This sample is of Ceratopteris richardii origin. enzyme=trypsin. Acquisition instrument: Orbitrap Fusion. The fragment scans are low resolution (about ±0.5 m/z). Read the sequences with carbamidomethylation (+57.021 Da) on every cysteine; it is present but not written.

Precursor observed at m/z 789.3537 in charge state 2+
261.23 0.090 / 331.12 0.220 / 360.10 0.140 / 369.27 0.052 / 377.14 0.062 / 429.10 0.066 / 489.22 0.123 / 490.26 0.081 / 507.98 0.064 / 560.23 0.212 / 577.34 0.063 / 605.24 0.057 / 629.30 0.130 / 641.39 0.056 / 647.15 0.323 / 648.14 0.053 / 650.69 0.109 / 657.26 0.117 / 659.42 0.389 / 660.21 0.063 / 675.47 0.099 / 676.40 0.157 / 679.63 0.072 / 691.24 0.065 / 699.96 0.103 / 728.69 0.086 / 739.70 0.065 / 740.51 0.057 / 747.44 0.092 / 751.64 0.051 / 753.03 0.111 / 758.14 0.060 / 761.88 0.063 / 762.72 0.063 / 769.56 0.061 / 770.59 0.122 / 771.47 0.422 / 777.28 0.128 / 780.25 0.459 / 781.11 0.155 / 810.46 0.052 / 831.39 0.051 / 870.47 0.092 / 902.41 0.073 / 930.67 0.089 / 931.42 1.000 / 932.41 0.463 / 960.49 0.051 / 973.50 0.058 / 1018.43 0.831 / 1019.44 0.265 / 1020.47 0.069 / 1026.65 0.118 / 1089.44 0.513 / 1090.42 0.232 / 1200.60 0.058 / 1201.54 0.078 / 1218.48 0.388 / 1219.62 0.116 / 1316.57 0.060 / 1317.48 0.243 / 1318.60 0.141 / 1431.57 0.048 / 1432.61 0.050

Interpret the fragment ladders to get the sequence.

Given a precursor m/z of 789.3537 and a charge of 2+, the neutral mass equals 1576.693 Da.

We read the y series from the C-terminus, starting from water plus a proton (19.018):
y? 377.14: +358.12 = a stretch that the mass alone does not identify
y? 605.24: +228.10 = a gap (could be D + L/I, or E + V, or M + P, or N + N, in either order)
y? 676.40: +71.16 = A
y? 747.44: +71.04 = A
y? 931.42: +183.98 = a gap (could be A + L/I, or P + S, in either order)
y? 1018.43: +87.01 = S
y? 1089.44: +71.01 = A
y? 1218.48: +129.04 = E
y? 1317.48: +99.00 = V
Subtracting the last y ion from MH+: 260.22 = a gap (could be E + M, or F + L/I, or L/I + M(+15.99), or P + Y, in either order)

Beginning at a proton (1.007), read the b ions from the N-terminus:
b2 261.23: +260.22 = a gap (could be E + M, or F + L/I, or L/I + M(+15.99), or P + Y, in either order)
b3 360.10: +98.87 = V
b4 489.22: +129.12 = E
b5 560.23: +71.01 = A
b6 647.15: +86.92 = S
b8 831.39: +184.24 = a gap (could be A + L/I, or P + S, in either order)
b9 902.41: +71.02 = A
b10 973.50: +71.09 = A
b12 1201.54: +228.04 = a gap (could be D + L/I, or E + V, or M + P, or N + N, in either order)
b13 1316.57: +115.03 = D
b14 1431.57: +115.00 = D
MH+ - H2O - last b ion: 128.12 = K/Q

Together the steps give [gap 260.22]VEAS[gap 184.24]AA[gap 228.04]DD(K/Q), with each open stretch written as its mass.

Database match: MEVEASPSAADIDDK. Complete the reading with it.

The gap of 260.22 is ME, calculated 260.083.
The gap of 184.24 is PS, calculated 184.085.
The gap of 228.04 is DI, calculated 228.111.
The peptide's calculated mass is 1576.693 Da.

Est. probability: 99%
Fragment annotation:
ion	m/z
y9	931.42
y10	1018.43
y11	1089.44
y9 13C	932.41
p-H2O++	780.25
y13++	659.42
y12	1218.48
b6	647.15
y10 13C	1019.44
y13	1317.48
y11 13C	1090.42
b5	560.23
y6	676.40
y13 13C	1318.60
b3	360.10
b6-H2O	629.30
b4	489.22
y12 13C	1219.62
y7	747.44
b2	261.23
b12	1201.54
b9	902.41
y3	377.14
b13	1316.57
y12-H2O	1200.60
b10	973.50
y5	605.24
b6 13C	648.14
b8	831.39
b14 13C	1432.61
b14	1431.57